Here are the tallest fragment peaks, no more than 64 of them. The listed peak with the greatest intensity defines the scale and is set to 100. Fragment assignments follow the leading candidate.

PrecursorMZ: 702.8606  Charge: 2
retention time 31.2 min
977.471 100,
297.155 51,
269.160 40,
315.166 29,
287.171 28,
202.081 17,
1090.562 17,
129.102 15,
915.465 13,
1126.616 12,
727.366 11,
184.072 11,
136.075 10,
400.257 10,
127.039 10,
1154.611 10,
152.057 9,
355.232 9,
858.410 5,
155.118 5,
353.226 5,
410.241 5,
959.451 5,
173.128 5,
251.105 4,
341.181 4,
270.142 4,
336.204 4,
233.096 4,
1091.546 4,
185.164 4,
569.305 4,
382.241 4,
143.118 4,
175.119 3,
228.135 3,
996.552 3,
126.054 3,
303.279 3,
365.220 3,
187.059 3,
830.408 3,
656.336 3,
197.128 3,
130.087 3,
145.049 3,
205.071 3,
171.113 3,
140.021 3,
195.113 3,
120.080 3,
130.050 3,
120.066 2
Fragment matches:
y1: 120.066
b3-H2O: 184.072
PV internal: 197.128
b3: 202.081
y2-H2O: 233.096
y2: 251.105
a4: 287.171
b4-H2O: 297.155
b4: 315.166
b5-H2O: 410.241
b12-NH3²⁺: 569.305
PVRSES internal: 656.336
y9-H2O: 959.451
y9: 977.471
b10: 996.552
y10: 1090.562
a12: 1126.616
b12: 1154.611
Hits:
* GGSIIPVRSESAMT - 90%
Precursor mass error: -0.9 ppm; Explained intensity: 59%; Source protein: Probable alpha/beta-glucosidase agdC (agdC, Q4WRH9); Location: 759-772; Neutral mass: 1403.707 Da

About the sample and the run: Enzymatic digestion was performed using trypsin. The spectra come from Q Exactive, and fragmentation was by HCD.